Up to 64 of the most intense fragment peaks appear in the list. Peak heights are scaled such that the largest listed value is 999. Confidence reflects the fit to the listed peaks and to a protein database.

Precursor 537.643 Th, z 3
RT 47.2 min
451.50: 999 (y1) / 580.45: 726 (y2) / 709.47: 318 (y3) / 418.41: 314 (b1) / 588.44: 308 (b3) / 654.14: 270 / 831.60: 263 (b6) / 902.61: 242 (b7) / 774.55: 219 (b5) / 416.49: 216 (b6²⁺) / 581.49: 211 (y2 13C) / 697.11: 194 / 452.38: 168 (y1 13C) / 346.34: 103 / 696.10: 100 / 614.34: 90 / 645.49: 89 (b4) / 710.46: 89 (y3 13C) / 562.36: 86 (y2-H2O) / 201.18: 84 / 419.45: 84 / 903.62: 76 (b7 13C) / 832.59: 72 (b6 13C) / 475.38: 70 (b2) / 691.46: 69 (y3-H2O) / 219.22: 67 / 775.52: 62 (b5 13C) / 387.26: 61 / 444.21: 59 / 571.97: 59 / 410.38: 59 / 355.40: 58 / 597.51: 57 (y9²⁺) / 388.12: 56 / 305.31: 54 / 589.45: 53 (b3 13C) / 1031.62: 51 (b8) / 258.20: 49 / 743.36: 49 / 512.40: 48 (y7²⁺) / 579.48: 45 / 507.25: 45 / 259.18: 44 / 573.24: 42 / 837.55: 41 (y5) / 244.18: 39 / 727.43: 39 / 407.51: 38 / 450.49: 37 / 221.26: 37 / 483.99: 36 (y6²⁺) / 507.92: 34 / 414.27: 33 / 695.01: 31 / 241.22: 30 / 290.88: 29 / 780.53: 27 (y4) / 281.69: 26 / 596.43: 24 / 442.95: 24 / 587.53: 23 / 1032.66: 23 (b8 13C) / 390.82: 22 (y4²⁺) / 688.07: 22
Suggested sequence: (itraq8)-LGLGEGAEEK(itraq8)
Certainty: almost certain, 99%
Other contenders: -
Modified residues: an iTRAQ 8-plex tag on the N-terminus and an iTRAQ 8-plex tag on K10 | Elemental formula: C56[13C]14H119N17[15N]2O23 | Theoretical neutral mass: 1609.9137 Da | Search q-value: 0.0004 | Protein: Regulator of chromosome condensation 1 (Rcc1, A0A8I6AEW5)

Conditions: The sample was prepared from Rattus rattus. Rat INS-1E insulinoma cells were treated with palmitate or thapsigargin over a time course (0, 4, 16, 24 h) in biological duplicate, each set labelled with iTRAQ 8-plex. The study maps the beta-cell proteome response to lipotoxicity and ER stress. Conditions of this sample: material: INS-1E insulinoma cells; strain: INS-1E. Protein cleavage by trypsin. Spectra were acquired by CID fragmentation; the instrument was LTQ Orbitrap Velos. Fragment m/z values are accurate only to about 0.5.